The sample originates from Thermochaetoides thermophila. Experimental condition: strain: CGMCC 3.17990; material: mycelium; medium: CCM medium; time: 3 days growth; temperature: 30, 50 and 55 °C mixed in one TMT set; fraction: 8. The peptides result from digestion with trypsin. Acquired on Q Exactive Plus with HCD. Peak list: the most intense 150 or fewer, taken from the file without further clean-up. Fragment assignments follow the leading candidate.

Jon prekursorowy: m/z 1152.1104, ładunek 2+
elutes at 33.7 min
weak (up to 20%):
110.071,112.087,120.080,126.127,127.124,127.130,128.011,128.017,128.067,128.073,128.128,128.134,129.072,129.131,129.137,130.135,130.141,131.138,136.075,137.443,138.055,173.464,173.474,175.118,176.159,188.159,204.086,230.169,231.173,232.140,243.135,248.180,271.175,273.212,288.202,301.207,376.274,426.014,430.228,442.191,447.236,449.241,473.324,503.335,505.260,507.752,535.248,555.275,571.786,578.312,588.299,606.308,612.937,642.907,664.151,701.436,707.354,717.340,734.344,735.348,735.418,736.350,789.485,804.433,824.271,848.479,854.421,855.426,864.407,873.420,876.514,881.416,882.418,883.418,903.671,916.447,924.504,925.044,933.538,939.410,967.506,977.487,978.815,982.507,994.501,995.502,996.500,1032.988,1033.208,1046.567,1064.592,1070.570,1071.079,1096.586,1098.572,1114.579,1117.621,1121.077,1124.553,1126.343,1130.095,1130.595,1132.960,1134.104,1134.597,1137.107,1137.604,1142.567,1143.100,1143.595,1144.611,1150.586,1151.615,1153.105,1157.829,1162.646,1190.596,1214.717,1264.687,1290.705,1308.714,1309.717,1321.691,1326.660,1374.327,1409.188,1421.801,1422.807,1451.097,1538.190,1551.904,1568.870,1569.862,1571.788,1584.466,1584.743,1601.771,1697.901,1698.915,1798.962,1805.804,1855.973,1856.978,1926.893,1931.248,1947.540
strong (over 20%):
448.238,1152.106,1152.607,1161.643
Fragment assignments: [(175.118, "y1"), (288.202, "y2"), (789.485, "y7"), (876.514, "y8"), (1064.592, "y10"), (1161.643, "y11"), (1308.714, "y12"), (1421.801, "y13"), (1568.870, "y14"), (1697.901, "y15"), (1798.962, "y16"), (1855.973, "y17"), (448.238, "b1"), (505.260, "b2"), (606.308, "b3"), (735.348, "b4"), (882.418, "b5"), (995.502, "b6"), (1142.567, "b7"), (1326.660, "b9"), (1601.771, "b12"), (271.175, "y2-NH3"), (1290.705, "y12-H2O"), (588.299, "b3-H2O"), (717.340, "b4-H2O"), (864.407, "b5-H2O"), (977.487, "b6-H2O"), (1124.553, "b7-H2O"), (578.312, "a3"), (707.354, "a4"), (854.421, "a5"), (967.506, "a6"), (1114.579, "a7"), (1143.100, "prec-H2O++"), (1143.595, "prec-NH3++"), (1152.106, "prec++"), (112.087, "immonium R-NH3"), (120.080, "immonium F"), (230.169, "intact tag"), (126.127, "reporter"), (127.124, "reporter"), (127.130, "reporter"), (128.128, "reporter"), (128.134, "reporter"), (129.131, "reporter"), (129.137, "reporter"), (130.135, "reporter"), (130.141, "reporter"), (131.138, "reporter"), (231.173, "intact tag isotope"), (449.241, "b1 isotope"), (736.350, "b4 isotope"), (855.426, "a5 isotope"), (883.418, "b5 isotope"), (996.500, "b6 isotope"), (1152.607, "prec++ isotope"), (1153.105, "prec++ 2nd isotope"), (1162.646, "y11 isotope"), (1309.717, "y12 isotope"), (1422.807, "y13 isotope"), (1569.862, "y14 isotope"), (1698.915, "y15 isotope"), (1856.978, "y17 isotope")]
Peptide: [+229.1629]-W[+31.9898]GTEFIFPSTSSISTLIR
Certainty: good
Mods: a TMT 6/10/11-plex tag on the N-terminus and dioxidation on W1
Formula: C103[13C]4H164N23[15N]O32
Error: +0.6 ppm
Explained intensity: 82%
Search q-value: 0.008
From protein: cellulase (CTHT_0055880, G0SC45)
Species: Chaetomium thermophilum
Residues whose order the peaks leave open: I13-L16